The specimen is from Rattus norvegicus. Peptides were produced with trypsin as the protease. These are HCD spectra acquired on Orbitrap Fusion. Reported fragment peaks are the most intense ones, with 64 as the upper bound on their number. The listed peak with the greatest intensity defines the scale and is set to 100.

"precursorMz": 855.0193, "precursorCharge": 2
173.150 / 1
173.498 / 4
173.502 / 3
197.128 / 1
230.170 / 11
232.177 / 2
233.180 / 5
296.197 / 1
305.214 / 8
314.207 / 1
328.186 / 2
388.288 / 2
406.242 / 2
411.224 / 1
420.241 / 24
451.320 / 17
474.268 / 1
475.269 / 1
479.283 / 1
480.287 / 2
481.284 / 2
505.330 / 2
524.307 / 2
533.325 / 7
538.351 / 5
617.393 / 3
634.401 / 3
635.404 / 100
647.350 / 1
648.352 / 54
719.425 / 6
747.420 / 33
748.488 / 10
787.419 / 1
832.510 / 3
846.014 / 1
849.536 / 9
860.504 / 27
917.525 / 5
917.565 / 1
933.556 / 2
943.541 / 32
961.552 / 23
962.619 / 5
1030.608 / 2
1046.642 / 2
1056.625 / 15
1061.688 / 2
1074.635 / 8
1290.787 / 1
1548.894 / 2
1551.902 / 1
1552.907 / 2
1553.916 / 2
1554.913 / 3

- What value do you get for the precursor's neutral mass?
  It comes to 1708.024 Da, via (m/z − 1.00728) × 2.

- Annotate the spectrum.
  296.197: internal VIT-H2O
305.214: whole tag
314.207: internal VIT
328.186: internal LDV
420.241: b1
451.320: y1
505.330: a2
533.325: b2
538.351: y2
617.393: y3-H2O
635.404: y3
648.352: b3
719.425: a4
747.420: b4
748.488: y4
832.510: y5-NH3
846.014: prec-H2O++
849.536: y5
860.504: b5
933.556: a6
943.541: b6-H2O
961.552: b6
962.619: y6
1046.642: a7
1056.625: b7-H2O
1061.688: y7
1074.635: b7

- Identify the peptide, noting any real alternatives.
  [+304.2071]-DLDVITIPSK[+304.2071]
P(correct): 99%
Lower-ranked matches: -

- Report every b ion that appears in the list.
  b1, b2, b3, b4, b5, b6 and b7.

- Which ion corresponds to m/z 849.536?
  The ion y5 gives the peak at m/z 849.536; it corresponds to the last 5 residues (TIPSK), charge 1+.

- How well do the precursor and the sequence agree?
  Expected m/z 855.0207; deviation -1.6 ppm.